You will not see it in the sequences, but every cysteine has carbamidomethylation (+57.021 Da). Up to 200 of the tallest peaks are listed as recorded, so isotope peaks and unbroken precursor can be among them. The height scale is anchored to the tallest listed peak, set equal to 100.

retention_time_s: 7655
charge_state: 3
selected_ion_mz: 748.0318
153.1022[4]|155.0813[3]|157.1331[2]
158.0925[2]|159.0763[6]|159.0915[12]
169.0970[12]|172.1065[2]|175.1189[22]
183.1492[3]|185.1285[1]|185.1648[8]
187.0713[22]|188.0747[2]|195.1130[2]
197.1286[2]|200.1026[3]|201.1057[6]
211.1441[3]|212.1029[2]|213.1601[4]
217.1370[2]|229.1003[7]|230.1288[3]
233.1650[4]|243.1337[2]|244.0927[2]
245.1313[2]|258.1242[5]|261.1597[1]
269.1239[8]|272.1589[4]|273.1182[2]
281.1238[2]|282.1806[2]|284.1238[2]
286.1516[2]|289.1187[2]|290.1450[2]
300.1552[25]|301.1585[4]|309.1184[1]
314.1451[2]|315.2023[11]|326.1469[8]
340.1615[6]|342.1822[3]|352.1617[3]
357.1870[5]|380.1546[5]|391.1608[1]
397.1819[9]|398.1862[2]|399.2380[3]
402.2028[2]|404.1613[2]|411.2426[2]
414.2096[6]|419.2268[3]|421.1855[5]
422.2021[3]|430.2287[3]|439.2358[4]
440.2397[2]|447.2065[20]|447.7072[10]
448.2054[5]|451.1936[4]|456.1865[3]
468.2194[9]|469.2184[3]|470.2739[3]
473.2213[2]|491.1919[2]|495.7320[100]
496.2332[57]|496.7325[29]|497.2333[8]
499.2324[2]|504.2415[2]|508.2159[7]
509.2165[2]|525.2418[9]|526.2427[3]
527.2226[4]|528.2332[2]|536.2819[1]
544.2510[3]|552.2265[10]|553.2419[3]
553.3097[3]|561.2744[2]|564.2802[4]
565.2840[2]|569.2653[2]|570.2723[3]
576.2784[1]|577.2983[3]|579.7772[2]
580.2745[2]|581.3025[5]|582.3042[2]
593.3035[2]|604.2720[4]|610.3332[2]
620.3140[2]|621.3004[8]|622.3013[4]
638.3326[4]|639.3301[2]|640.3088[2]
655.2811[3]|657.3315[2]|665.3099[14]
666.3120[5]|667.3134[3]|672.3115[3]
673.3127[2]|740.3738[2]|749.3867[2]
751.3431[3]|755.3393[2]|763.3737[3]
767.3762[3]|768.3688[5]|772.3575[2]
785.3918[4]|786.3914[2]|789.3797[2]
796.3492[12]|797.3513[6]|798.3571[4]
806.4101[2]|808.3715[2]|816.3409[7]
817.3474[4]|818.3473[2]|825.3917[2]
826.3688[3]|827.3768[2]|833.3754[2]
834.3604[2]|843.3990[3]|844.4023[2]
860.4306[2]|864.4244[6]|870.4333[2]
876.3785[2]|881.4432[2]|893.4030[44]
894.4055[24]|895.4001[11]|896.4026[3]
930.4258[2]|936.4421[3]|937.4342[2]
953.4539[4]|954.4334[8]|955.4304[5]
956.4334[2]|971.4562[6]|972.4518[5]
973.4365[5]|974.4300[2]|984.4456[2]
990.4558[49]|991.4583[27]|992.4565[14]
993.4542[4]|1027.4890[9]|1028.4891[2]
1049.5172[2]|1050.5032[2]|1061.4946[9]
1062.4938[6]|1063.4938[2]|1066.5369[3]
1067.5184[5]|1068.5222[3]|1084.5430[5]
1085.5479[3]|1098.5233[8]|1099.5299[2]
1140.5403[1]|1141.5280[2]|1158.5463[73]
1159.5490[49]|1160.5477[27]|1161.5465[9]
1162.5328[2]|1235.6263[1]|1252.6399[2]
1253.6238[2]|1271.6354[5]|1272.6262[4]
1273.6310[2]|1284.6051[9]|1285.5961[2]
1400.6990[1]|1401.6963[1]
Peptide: GELFGPGNAQLPAPPMLMMDR
P(correct): 99%
Modifications: none | Elemental formula: C98H156N26O28S3 | Monoisotopic mass: 2241.0745 Da | Backbone bonds with an ion: 16 of 20 | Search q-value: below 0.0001 | Organism: Ruegeria pomeroyi | Measured neutral mass: 2241.074 Da | Stretches of unproven order: G1-E2, F4-G5, P6-N8
Ion assignments:
int. GP: 155.0813
y1-NH3: 158.0925
a2: 159.0763
int. PA: 169.0970
int. AQ-CO: 172.1065
y1: 175.1189
int. LP-CO: 183.1492
b2: 187.0713
b2 M+1: 188.0747
int. PP: 195.1130
int. AQ: 200.1026
int. PM-CO: 201.1057
int. LP: 211.1441
int. GPG: 212.1029
int. ML-CO: 217.1370
int. PM: 229.1003
int. LF-CO: 233.1650
int. EL: 243.1337
int. ML: 245.1313
int. LF: 261.1597
int. PGN: 269.1239
a3: 272.1589
y2-NH3: 273.1182
int. LPA: 282.1806
y2: 290.1450
b3: 300.1552
b3 M+1: 301.1585
int. NAQ: 314.1451
int. GPGN: 326.1469
int. PGNA: 340.1615
int. PML: 342.1822
y3-NH3: 404.1613
y3: 421.1855
int. PPML: 439.2358
int. PPML M+1: 440.2397
y7++: 447.2065
y7++ M+1: 447.7072
y7++ M+2: 448.2054
int. PGNAQ: 468.2194
int. PGNAQ M+1: 469.2184
int. PMLM: 473.2213
y8++: 495.7320
y8++ M+1: 496.2332
y8++ M+2: 496.7325
y8++ M+3: 497.2333
b5: 504.2415
y4: 552.2265
y10++: 579.7772
y10++ M+1: 580.2745
int. PGNAQL: 581.3025
int. PGNAQL M+1: 582.3042
b7-H2O: 640.3088
y5: 665.3099
y5 M+1: 666.3120
y5 M+2: 667.3134
b8-NH3: 755.3393
b8: 772.3575
y6: 796.3492
y6 M+1: 797.3513
y6 M+2: 798.3571
b9-H2O: 825.3917
b9-NH3: 826.3688
b9-NH3 M+1: 827.3768
b9: 843.3990
b9 M+1: 844.4023
y7-NH3: 876.3785
y7: 893.4030
y7 M+1: 894.4055
b10-H2O: 953.4539
b10-NH3: 954.4334
b10-NH3 M+1: 955.4304
b10-NH3 M+2: 956.4334
b10: 971.4562
b10 M+1: 972.4518
y8-NH3: 973.4365
y8: 990.4558
y8 M+1: 991.4583
y8 M+2: 992.4565
y8 M+3: 993.4542
y9: 1061.4946
y9 M+1: 1062.4938
y9 M+2: 1063.4938
b11-H2O: 1066.5369
b11-NH3: 1067.5184
b11-NH3 M+1: 1068.5222
b11: 1084.5430
b11 M+1: 1085.5479
y10-H2O: 1140.5403
y10-NH3: 1141.5280
y10: 1158.5463
y10 M+1: 1159.5490
y10 M+2: 1160.5477
y10 M+3: 1161.5465
b13: 1252.6399
y11-H2O: 1253.6238
y11: 1271.6354
Probably co-isolated: IVWAYTWFDPAK (2+, m/z 748.88): b2 213.1601, y3 315.2023, b3 399.2380, y4 430.2287, b4 470.2739, y5 577.2983, y6 763.3737, y7 864.4244, y8 1027.4890, y9 1098.5233, y10 1284.6051

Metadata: Organisms in this study: Alteromonas macleodii and Ruegeria pomeroyi DSS-3. Sample conditions: strain: DSS-3; material: cells; medium: acetate. The protein sample was treated with trypsin for digestion. MS/MS acquired on Orbitrap Fusion.